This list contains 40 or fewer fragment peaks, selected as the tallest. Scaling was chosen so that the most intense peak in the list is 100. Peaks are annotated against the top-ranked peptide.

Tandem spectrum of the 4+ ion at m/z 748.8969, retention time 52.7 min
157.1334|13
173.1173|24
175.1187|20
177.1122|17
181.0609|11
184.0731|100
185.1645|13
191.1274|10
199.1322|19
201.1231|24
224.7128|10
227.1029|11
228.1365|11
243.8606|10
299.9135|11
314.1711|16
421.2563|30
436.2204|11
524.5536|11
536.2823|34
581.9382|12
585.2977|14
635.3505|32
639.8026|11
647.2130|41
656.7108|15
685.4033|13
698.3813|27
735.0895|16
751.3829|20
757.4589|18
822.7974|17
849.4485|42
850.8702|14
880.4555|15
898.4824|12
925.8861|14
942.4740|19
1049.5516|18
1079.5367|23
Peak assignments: 849.4485 y7, 536.2823 y4, 635.3505 y5, 421.2563 y3, 698.3813 b7, 1079.5367 y9, 175.1187 y1, 942.4740 y16(2+), 314.1711 LAE internal, 880.4555 b9-NH3, 585.2977 b6, 157.1334 a2
Top hit: LASQANIAQVLAELKEYATEVDVDFVR
Confidence: strong, 90%
Mods: none
Elemental formula: C133H214N34O44
Error: +1.1 ppm
Explained intensity: 36%
Residues whose order the peaks leave open: L1-N6, A8-L11, A12-A18, T19-E20, V21-D22, F25-V26

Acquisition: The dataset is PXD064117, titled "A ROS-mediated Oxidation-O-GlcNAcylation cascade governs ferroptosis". The sample is from Homo sapiens. For digestion, trypsin was used. Fragmentation was carried out by HCD, with Orbitrap Fusion Lumos as the instrument.